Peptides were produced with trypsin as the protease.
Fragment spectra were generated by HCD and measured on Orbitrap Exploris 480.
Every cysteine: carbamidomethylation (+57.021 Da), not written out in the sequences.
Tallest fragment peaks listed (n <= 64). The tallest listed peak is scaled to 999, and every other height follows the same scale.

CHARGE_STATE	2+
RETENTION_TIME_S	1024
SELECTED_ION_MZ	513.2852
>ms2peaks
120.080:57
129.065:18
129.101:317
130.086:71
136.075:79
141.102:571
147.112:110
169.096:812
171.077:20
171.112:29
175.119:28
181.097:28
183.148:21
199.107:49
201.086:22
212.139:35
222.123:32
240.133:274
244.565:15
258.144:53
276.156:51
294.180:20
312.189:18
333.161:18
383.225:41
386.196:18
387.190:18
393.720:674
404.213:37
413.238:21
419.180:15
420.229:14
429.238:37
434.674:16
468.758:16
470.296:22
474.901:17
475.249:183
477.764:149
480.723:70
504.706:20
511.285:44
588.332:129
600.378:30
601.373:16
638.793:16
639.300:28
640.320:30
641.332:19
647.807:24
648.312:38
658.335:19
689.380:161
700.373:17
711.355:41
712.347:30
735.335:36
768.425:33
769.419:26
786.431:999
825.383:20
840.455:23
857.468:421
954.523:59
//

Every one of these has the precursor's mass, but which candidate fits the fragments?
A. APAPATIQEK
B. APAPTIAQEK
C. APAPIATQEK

Answer: B, APAPTIAQEK.

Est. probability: 0.99
Peaks accounted for:
| m/z | ion |
|---|---|
| 129.101 | y1-18 |
| 130.086 | y1-17 |
| 141.102 | a2 |
| 147.112 | y1 |
| 169.096 | b2 |
| 171.112 | int PT-28 |
| 181.097 | int PT-18 |
| 199.107 | int PT |
| 212.139 | a3 |
| 222.123 | b3-18 |
| 240.133 | b3 |
| 258.144 | y2-18 |
| 276.156 | y2 |
| 294.180 | int PTI-18 |
| 312.189 | int PTI |
| 383.225 | int APTI |
| 387.190 | y3-17 |
| 393.720 | y7(2+) |
| 404.213 | y3 |
| 429.238 | y8(2+) |
| 468.758 | y9-18(2+) |
| 475.249 | y4 |
| 477.764 | y9(2+) |
| 511.285 | int PTIAQ |
| 588.332 | y5 |
| 689.380 | y6 |
| 768.425 | y7-18 |
| 786.431 | y7 |
| 857.468 | y8 |
| 954.523 | y9 |